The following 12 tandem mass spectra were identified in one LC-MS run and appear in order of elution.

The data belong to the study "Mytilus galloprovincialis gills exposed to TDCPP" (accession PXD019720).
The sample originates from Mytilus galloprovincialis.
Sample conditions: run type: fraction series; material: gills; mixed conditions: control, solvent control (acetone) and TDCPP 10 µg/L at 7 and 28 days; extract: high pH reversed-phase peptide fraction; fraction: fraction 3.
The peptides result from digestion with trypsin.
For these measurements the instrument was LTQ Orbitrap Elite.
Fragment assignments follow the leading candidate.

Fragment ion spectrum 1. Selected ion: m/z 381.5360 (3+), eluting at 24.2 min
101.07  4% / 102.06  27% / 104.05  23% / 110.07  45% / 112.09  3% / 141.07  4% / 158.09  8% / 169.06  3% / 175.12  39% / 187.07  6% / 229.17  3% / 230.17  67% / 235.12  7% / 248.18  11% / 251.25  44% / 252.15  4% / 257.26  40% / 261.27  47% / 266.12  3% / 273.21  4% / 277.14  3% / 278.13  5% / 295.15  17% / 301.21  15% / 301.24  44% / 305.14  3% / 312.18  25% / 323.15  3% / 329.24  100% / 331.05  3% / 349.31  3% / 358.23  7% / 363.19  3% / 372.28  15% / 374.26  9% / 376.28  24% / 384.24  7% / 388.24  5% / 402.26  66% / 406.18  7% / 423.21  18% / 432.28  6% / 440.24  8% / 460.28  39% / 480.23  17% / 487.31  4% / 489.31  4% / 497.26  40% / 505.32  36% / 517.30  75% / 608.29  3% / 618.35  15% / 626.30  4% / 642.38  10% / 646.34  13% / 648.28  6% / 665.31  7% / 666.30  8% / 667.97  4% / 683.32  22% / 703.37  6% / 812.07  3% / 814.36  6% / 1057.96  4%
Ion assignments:
- 175.12: y1
- 312.18: y2
- 440.24: y3
- 497.26: y4
- 626.30: y5
- 683.32: y6
- 814.36: y7
- 329.24: b1
- 460.28: b2
- 517.30: b3
- 646.34: b4
- 703.37: b5
- 158.09: y1-NH3
- 295.15: y2-NH3
- 423.21: y3-NH3
- 480.23: y4-NH3
- 608.29: y5-H2O
- 665.31: y6-H2O
- 666.30: y6-NH3
- 301.24: a1
- 432.28: a2
- 489.31: a3
- 618.35: a4
- 169.06: GE-H2O internal
- 187.07: GE internal
- 266.12: QH internal
- 323.15: GQH internal
- 101.07: imm(Q)
- 102.06: imm(E)
- 104.05: imm(M)
- 110.07: imm(H)
- 112.09: imm(R-NH3)
- 230.17: tag ion
Sequence: [TMT6plex]-VMGEGQHR
Estimated probability: 99%
Calculated monoisotopic mass: 1141.5865 Da
Intensity explained: 64%
Bonds covered: 7 of 7
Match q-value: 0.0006
Protein's organism: Mytilus galloprovincialis
Neutral mass: 1141.586 Da

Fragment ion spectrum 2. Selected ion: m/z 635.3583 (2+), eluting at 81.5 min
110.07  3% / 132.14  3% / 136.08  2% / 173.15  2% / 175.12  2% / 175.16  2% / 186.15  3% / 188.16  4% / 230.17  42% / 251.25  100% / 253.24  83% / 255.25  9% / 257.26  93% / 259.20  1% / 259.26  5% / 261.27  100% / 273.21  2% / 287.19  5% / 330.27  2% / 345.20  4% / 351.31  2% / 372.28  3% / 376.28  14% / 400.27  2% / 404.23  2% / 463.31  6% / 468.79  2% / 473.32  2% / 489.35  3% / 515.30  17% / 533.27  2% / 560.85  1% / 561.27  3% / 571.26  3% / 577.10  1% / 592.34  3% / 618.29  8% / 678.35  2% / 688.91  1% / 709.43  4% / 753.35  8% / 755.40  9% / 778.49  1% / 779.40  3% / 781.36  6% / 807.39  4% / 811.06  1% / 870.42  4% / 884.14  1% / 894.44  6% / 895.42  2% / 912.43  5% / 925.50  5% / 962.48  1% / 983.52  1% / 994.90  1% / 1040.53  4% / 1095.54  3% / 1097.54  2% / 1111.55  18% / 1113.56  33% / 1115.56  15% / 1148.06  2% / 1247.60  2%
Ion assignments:
- 376.28: y1
- 463.31: y2
- 592.34: y3
- 755.40: y4
- 870.42: y5
- 983.52: y6
- 287.19: b1
- 400.27: b2
- 515.30: b3
- 678.35: b4
- 807.39: b5
- 894.44: b6
- 259.20: a1
- 372.28: a2
- 136.08: imm(Y)
- 230.17: tag ion
Sequence: [TMT6plex]-GIDYESK[TMT6plex]
Estimated probability: 90%
Calculated monoisotopic mass: 1268.7018 Da
Intensity explained: 18%
Bonds covered: 6 of 6
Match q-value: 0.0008
Protein's organism: Mytilus galloprovincialis
Neutral mass: 1268.702 Da

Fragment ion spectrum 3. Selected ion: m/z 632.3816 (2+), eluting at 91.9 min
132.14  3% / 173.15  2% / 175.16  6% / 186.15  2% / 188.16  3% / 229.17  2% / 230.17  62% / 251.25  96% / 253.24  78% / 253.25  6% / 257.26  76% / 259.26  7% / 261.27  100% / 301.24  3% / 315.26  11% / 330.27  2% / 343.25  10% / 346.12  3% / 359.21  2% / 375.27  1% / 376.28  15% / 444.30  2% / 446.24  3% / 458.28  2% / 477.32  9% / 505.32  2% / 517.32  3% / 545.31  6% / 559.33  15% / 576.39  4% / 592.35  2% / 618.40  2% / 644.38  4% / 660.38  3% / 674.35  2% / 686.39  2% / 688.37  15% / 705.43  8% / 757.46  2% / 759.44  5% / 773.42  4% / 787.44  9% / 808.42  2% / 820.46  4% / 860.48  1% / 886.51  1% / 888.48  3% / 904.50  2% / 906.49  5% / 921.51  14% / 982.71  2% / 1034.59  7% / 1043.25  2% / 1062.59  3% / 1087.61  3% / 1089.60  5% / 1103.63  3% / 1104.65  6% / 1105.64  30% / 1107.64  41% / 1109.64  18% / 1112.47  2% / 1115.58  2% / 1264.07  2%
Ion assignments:
- 376.28: y1
- 477.32: y2
- 576.39: y3
- 705.43: y4
- 820.46: y5
- 921.51: y6
- 343.25: b1
- 444.30: b2
- 559.33: b3
- 688.37: b4
- 787.44: b5
- 888.48: b6
- 315.26: a1
- 660.38: a4
- 759.44: a5
- 230.17: tag ion
Sequence: [TMT6plex]-LTDEVTK[TMT6plex]
Estimated probability: 98%
Calculated monoisotopic mass: 1262.7488 Da
Intensity explained: 25%
Bonds covered: 6 of 6
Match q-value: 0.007
Protein's organism: Mytilus galloprovincialis
Neutral mass: 1262.749 Da

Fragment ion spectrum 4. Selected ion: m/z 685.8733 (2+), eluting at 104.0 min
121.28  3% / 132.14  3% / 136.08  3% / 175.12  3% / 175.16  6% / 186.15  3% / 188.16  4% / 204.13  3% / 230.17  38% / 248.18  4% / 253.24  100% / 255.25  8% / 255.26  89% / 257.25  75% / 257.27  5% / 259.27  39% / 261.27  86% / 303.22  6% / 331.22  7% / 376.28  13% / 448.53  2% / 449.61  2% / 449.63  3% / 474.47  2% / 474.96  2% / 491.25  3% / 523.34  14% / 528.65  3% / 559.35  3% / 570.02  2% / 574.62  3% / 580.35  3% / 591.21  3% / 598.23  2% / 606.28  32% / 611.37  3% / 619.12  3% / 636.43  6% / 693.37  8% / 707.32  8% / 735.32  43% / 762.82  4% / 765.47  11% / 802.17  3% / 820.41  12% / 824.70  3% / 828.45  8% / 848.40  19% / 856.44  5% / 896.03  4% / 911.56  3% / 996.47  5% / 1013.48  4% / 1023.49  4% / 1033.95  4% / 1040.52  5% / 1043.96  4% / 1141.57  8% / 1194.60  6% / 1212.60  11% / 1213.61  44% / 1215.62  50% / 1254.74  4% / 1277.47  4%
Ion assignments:
- 376.28: y1
- 523.34: y2
- 636.43: y3
- 765.47: y4
- 1040.52: y6
- 331.22: b1
- 491.25: b2
- 606.28: b3
- 735.32: b4
- 848.40: b5
- 1023.49: y6-NH3
- 303.22: a1
- 707.32: a4
- 820.41: a5
- 230.17: tag ion
Sequence: [TMT6plex]-TC[Carbamidomethyl]DEIFK[TMT6plex]
Estimated probability: 99%
Calculated monoisotopic mass: 1369.7317 Da
Intensity explained: 25%
Bonds covered: 6 of 6
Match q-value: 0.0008
Protein's organism: Mytilus galloprovincialis
Neutral mass: 1369.732 Da

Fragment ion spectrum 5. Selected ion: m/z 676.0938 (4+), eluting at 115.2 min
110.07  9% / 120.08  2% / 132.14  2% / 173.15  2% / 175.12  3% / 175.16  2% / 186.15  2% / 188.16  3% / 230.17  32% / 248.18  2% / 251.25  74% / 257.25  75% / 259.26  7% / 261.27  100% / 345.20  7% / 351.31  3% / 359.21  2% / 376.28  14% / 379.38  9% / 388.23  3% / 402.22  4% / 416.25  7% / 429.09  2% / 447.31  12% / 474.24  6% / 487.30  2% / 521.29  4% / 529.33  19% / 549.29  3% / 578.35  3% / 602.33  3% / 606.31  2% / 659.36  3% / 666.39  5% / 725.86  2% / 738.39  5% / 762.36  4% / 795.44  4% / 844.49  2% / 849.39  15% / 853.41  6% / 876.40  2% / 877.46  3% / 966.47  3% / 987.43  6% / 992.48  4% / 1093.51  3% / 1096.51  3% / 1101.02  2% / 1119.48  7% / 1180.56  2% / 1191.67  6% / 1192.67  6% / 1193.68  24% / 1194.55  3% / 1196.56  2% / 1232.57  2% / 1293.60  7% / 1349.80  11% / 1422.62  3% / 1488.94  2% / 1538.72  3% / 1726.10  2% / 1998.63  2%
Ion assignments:
- 376.28: y1
- 447.31: y2
- 578.35: y3
- 738.39: y4
- 853.41: y5
- 345.20: b1
- 402.22: b2
- 549.29: b3
- 606.31: b4
- 849.39: b6
- 725.86: b9++
- 992.48: y6-NH3
- 521.29: a3
- 120.08: imm(F)
- 230.17: tag ion
Sequence: [TMT6plex]-DGFGQDK[TMT6plex]EDEIRDC[Carbamidomethyl]MAK[TMT6plex]
Estimated probability: 90%
Calculated monoisotopic mass: 2700.3456 Da
Intensity explained: 20%
Bonds covered: 11 of 16
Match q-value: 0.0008
Protein's organism: Mytilus galloprovincialis
Neutral mass: 2700.346 Da

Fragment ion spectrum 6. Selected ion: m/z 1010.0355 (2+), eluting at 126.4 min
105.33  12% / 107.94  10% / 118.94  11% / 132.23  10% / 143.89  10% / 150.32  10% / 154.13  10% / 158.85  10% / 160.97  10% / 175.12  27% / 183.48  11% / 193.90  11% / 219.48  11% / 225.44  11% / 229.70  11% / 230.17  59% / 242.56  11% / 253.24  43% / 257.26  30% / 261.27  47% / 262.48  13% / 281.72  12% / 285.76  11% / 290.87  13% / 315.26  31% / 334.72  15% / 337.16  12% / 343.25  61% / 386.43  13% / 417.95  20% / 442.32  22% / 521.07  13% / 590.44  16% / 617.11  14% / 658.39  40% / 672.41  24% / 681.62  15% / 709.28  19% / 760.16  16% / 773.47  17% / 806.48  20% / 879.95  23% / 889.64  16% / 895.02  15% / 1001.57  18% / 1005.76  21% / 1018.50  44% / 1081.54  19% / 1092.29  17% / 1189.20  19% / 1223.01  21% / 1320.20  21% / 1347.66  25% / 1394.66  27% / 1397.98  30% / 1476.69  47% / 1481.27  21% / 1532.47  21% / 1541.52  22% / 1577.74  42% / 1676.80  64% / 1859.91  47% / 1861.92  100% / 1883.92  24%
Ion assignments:
- 175.12: y1
- 658.39: y6
- 1018.50: y9
- 1347.66: y12
- 1476.69: y13
- 1577.74: y14
- 1676.80: y15
- 343.25: b1
- 442.32: b2
- 672.41: b4
- 773.47: b5
- 1001.57: b7
- 315.26: a1
- 230.17: tag ion
Sequence: [TMT6plex]-LVTETVEAC[Carbamidomethyl]EPTSVVR
Estimated probability: 99%
Calculated monoisotopic mass: 2018.0557 Da
Intensity explained: 35%
Bonds covered: 8 of 15
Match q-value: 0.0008
Protein's organism: Mytilus galloprovincialis
Neutral mass: 2018.056 Da

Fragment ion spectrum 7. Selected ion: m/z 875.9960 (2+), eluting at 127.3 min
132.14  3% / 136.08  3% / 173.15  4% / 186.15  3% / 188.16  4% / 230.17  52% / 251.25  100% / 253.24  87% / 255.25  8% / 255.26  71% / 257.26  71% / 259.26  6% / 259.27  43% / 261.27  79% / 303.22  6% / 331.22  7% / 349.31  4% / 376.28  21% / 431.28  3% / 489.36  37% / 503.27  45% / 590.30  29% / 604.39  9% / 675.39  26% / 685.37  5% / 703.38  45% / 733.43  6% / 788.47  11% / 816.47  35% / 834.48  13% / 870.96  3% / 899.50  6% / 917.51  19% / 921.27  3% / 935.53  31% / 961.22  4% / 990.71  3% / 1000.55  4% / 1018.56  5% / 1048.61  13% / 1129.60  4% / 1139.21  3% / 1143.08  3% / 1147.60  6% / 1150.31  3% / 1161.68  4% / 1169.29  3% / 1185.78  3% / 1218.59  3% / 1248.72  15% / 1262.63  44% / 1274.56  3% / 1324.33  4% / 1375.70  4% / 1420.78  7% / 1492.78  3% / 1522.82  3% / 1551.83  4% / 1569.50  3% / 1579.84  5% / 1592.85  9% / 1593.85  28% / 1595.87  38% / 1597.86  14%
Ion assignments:
- 376.28: y1
- 489.36: y2
- 604.39: y3
- 733.43: y4
- 834.48: y5
- 935.53: y6
- 1048.61: y7
- 1161.68: y8
- 1248.72: y9
- 1420.78: y11
- 331.22: b1
- 503.27: b3
- 590.30: b4
- 703.38: b5
- 816.47: b6
- 917.51: b7
- 1018.56: b8
- 1147.60: b9
- 1262.63: b10
- 1375.70: b11
- 685.37: b5-H2O
- 899.50: b7-H2O
- 1000.55: b8-H2O
- 1129.60: b9-H2O
- 303.22: a1
- 675.39: a5
- 788.47: a6
- 230.17: tag ion
Sequence: [TMT6plex]-TGDSLITTEDLK[TMT6plex]
Estimated probability: 99%
Calculated monoisotopic mass: 1749.9766 Da
Intensity explained: 45%
Bonds covered: 10 of 11
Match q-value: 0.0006
Neutral mass: 1749.977 Da

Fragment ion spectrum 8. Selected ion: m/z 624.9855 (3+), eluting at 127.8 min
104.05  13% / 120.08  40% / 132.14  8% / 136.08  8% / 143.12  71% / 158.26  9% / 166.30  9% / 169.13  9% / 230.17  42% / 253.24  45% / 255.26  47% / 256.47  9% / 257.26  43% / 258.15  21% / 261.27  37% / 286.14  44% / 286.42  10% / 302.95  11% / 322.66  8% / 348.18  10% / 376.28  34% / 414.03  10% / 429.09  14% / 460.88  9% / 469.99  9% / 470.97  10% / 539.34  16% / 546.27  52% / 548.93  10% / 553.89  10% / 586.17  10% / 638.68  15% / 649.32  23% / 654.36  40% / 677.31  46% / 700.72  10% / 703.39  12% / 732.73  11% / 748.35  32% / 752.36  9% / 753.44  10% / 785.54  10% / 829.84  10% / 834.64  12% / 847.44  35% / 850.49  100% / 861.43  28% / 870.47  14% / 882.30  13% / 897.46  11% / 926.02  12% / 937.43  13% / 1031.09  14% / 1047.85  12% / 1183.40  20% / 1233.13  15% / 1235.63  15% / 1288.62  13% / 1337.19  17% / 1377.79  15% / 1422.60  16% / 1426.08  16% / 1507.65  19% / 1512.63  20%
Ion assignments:
- 376.28: y1
- 546.27: b3
- 677.31: b4
- 748.35: b5
- 861.43: b6
- 847.44: y6-H2O
- 649.32: a4
- 104.05: imm(M)
- 120.08: imm(F)
- 230.17: tag ion
Sequence: [TMT6plex]-DSNMALFGSDTEK[TMT6plex]
Estimated probability: 90%
Calculated monoisotopic mass: 1871.9341 Da
Intensity explained: 26%
Bonds covered: 5 of 12
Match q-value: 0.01
Protein's organism: Mytilus galloprovincialis
Neutral mass: 1871.935 Da

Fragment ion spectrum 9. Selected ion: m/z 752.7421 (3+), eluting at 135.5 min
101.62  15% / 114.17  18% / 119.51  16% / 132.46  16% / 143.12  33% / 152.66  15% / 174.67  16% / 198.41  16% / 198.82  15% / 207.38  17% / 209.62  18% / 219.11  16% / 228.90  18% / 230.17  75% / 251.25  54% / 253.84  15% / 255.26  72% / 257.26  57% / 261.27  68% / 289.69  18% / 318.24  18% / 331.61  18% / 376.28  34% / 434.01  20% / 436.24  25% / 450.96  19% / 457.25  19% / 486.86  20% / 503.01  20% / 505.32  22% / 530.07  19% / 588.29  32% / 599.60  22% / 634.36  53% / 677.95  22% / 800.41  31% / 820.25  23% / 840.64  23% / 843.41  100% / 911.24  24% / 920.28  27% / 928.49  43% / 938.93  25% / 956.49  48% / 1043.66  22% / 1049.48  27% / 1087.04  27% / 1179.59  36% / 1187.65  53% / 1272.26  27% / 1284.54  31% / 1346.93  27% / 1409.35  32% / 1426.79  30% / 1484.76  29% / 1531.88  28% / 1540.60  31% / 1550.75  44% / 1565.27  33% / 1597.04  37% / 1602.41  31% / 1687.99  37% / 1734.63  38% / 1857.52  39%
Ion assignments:
- 376.28: y1
- 505.32: y2
- 634.36: y3
- 1187.65: y8
- 588.29: b4
- 843.41: b7
- 956.49: b8
- 928.49: a8
- 230.17: tag ion
Sequence: [TMT6plex]-DGEGPTGLIPSQQLEEK[TMT6plex]
Estimated probability: 90%
Calculated monoisotopic mass: 2255.2051 Da
Intensity explained: 23%
Bonds covered: 7 of 16
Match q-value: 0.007
Protein's organism: Mytilus galloprovincialis
Neutral mass: 2255.204 Da

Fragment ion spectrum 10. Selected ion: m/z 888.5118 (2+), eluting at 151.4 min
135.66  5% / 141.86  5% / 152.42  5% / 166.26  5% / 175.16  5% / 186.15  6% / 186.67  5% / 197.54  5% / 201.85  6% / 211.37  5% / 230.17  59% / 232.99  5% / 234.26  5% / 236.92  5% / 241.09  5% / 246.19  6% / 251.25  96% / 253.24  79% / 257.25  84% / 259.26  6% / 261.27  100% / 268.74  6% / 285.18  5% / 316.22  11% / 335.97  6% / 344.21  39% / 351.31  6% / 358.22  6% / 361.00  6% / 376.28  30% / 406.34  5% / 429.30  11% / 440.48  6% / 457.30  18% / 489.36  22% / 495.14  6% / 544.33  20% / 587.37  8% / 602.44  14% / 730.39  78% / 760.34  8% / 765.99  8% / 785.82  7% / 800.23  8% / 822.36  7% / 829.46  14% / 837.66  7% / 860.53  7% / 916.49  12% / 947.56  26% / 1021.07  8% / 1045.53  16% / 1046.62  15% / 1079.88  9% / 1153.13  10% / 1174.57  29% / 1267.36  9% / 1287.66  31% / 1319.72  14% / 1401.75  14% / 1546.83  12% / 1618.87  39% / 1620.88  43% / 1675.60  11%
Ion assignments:
- 376.28: y1
- 489.36: y2
- 602.44: y3
- 860.53: y5
- 947.56: y6
- 1046.62: y7
- 1319.72: y10
- 344.21: b1
- 457.30: b2
- 544.33: b3
- 730.39: b5
- 829.46: b6
- 916.49: b7
- 1045.53: b8
- 1174.57: b9
- 1287.66: b10
- 316.22: a1
- 429.30: a2
- 230.17: tag ion
Sequence: [TMT6plex]-NLSADVSEELLK[TMT6plex]
Estimated probability: 99%
Calculated monoisotopic mass: 1775.0082 Da
Intensity explained: 40%
Bonds covered: 10 of 11
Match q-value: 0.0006
Protein's organism: Mytilus galloprovincialis
Neutral mass: 1775.009 Da

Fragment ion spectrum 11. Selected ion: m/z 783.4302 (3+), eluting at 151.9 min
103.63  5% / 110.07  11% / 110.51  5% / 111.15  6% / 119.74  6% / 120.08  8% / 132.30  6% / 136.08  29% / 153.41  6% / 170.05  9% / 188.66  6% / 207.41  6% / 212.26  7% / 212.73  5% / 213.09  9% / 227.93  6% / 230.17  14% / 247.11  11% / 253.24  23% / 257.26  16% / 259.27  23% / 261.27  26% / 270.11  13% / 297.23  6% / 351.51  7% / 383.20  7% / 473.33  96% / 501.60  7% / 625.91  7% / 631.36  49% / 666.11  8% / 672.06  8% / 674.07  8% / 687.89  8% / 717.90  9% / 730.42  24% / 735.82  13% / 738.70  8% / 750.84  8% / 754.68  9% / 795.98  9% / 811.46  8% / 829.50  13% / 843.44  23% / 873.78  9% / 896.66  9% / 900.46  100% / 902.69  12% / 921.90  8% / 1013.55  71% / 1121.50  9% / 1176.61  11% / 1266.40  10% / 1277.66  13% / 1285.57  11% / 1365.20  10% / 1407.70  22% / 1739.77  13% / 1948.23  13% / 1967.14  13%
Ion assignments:
- 473.33: y2
- 730.42: y4
- 829.50: y5
- 631.36: b4
- 843.44: b6
- 900.46: b7
- 1013.55: b8
- 1176.61: b9
- 1277.66: b10
- 213.09: PD internal
- 270.11: PDG internal
- 136.08: imm(Y)
- 230.17: tag ion
Sequence: [TMT6plex]-AQTTPDGIYTEIVEQPK[TMT6plex]
Estimated probability: 99%
Calculated monoisotopic mass: 2347.2677 Da
Intensity explained: 50%
Bonds covered: 9 of 16
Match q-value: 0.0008
Neutral mass: 2347.269 Da

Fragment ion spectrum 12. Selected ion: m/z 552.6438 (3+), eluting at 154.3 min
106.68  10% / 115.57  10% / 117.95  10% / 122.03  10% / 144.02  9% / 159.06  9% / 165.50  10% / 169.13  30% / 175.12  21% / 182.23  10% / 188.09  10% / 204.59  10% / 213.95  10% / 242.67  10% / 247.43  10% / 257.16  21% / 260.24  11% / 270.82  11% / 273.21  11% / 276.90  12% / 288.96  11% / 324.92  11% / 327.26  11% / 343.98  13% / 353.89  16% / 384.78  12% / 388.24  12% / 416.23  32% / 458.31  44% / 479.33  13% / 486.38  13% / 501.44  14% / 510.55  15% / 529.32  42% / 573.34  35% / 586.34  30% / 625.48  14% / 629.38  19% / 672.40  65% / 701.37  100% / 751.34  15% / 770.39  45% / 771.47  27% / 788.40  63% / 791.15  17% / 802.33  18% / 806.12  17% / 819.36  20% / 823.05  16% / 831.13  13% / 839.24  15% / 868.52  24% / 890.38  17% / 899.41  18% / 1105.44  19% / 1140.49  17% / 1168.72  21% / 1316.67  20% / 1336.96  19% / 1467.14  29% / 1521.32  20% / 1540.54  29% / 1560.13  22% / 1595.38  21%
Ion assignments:
- 175.12: y1
- 458.31: y4
- 573.34: y5
- 672.40: y6
- 771.47: y7
- 868.52: y8
- 416.23: b2
- 529.32: b3
- 586.34: b4
- 701.37: b5
- 788.40: b6
- 257.16: y2-NH3
- 770.39: b6-H2O
- 388.24: a2
Sequence: [TMT6plex]-DALGDSPVVDAIVR
Estimated probability: 99%
Calculated monoisotopic mass: 1654.9093 Da
Intensity explained: 43%
Bonds covered: 10 of 13
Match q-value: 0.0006
Protein's organism: Mytilus galloprovincialis
Neutral mass: 1654.910 Da